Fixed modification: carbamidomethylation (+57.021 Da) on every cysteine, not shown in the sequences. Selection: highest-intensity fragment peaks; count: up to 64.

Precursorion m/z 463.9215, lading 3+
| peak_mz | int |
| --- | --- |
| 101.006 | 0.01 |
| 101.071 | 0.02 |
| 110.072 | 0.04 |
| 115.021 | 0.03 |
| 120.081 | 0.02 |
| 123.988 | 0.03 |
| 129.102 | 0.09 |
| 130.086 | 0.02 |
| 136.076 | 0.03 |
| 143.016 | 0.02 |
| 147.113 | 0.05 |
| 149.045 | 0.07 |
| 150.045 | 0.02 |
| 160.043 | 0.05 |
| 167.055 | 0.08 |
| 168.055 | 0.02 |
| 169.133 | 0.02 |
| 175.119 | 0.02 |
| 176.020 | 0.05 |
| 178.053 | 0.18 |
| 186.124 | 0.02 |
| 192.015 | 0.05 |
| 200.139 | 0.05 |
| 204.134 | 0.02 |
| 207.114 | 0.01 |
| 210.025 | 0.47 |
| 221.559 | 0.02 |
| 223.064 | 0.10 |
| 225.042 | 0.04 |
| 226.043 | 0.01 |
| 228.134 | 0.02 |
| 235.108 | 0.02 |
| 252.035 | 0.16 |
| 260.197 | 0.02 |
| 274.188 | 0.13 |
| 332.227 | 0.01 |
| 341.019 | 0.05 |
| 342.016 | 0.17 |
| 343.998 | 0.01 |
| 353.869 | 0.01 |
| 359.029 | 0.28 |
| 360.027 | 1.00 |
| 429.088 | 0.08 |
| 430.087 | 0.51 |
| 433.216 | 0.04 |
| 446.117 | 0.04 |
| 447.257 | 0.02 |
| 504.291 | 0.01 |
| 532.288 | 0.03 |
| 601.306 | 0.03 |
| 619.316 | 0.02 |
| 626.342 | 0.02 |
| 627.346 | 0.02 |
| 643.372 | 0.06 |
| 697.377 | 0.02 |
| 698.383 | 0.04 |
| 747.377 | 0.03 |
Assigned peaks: {"immonium Q": 101.071, "immonium F": 120.081, "y1-H2O": 129.102, "y1-NH3": 130.086, "y1": 147.113, "y3": 332.227, "b3": 433.216, "y4": 447.257, "a4": 504.291, "b4": 532.288, "b5-H2O": 601.306, "b5": 619.316, "y6-NH3": 626.342, "y6": 643.372, "b6": 747.377}
Call: RFEVSQPVDGKK (90%)
PTMs: none; Explained intensity: 10%; Bond coverage: 7 of 11; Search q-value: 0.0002; Neutral mass: 1388.743 Da; Residues whose order the peaks leave open: R1-E3, P7-V8, G10-K11

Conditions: The enzyme used for digestion was trypsin. Data acquired on Orbitrap Fusion. Fragment peaks have been charge-reduced to 1+ wherever their charge could be determined.